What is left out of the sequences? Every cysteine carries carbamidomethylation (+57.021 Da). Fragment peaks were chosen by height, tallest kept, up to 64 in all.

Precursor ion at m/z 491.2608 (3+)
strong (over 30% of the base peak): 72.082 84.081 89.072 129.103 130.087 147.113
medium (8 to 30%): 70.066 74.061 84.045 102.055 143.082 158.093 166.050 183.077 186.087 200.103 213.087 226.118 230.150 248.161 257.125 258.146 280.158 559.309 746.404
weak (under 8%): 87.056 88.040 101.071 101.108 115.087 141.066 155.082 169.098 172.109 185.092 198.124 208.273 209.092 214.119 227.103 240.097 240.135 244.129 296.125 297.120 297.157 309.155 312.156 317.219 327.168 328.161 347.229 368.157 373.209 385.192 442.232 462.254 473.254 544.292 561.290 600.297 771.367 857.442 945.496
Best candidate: AQNAAAAQGKEDAVK (prob. 99%)
Elemental formula: C60H102N20O23
Calculated monoisotopic mass: 1470.7427 Da
Intensity explained: 61%
Cleavages seen: 7 of 14
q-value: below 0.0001
Protein match: Myosin heavy chain 14 (MYH14, A0ABI8A7B1)
Measured neutral mass: 1470.761 Da
Peak assignments: K-NH3 immonium (84.081) | y(1)-H2O (129.103) | V immonium (72.082) | y(1) (147.113) | y(1)-NH3 (130.087) | b(2)-NH3 (183.077) | b(2) (200.103) | E-H2O immonium (84.045) | y(1)^2 (74.061) | E immonium (102.055) | internal-NAA (257.125) | y(7) (746.404) | b(3)-NH3 (297.120) | Q immonium (101.071) | internal-AAA (214.119) | y(3) (317.219) | internal-NAAA (328.161) | y(9)^2 (473.254) | b(4)-NH3 (368.157) | D immonium (88.040) | y(5) (561.290) | y(9) (945.496) | y(11)^2 (544.292) | y(8)-NH3 (857.442) | K immonium (101.108) | a(2) (172.109) | N immonium (87.056)

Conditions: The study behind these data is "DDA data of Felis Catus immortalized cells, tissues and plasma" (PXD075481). The sample is from Felis catus. Resource study building a PeptideAtlas of the domestic cat proteome from immortalized feline cell lines, several tissues and serum using DDA proteomics. Tissues come from a single healthy cat, acquired as technical replicate runs; the aim is identification coverage, not comparison between groups. The proteins underwent trypsin digestion. Instrument used: Q Exactive HF. Fragmentation used: HCD.